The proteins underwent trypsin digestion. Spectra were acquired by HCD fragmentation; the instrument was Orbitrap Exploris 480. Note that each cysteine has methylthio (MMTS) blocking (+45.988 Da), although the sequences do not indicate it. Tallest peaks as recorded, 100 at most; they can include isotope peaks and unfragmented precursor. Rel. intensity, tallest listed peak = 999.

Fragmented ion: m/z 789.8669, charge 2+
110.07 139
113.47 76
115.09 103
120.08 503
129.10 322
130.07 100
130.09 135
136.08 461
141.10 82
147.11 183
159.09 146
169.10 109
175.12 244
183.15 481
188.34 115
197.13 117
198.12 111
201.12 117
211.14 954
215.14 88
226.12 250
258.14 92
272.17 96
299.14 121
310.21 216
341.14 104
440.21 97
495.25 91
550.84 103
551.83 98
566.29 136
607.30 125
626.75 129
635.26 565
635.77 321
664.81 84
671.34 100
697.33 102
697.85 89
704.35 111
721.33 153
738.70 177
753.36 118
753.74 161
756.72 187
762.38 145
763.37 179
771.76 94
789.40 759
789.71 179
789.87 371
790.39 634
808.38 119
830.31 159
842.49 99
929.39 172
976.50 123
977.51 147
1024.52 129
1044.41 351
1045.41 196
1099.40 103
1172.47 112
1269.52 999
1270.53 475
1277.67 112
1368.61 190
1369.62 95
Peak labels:
129.10 → y1-H2O
130.09 → y1-NH3
136.08 → imm Y
147.11 → y1
183.15 → a2
197.13 → internal-PV
198.12 → internal-PQ-CO
201.12 → y2-NH3
211.14 → b2
226.12 → internal-PQ
258.14 → y3-NH3
310.21 → b3
341.14 → internal-PQD
440.21 → internal-VPQD
495.25 → y5
566.29 → y6
626.75 → y12-NH3²⁺
635.26 → y12²⁺
635.77 → y12²⁺+i
830.31 → y8
929.39 → y9
1044.41 → y10
1045.41 → y10+i
1172.47 → y11
1269.52 → y12
1270.53 → y12+i
Peptide: LPVPQDVCDAYGGAK (very strong, 99%)
Chemical formula: C68H107N17O22S2; Calculated monoisotopic mass: 1577.7218 Da; Precursor mass error: -1.6 ppm; Bonds covered: 9 of 14; Neutral mass: 1577.719 Da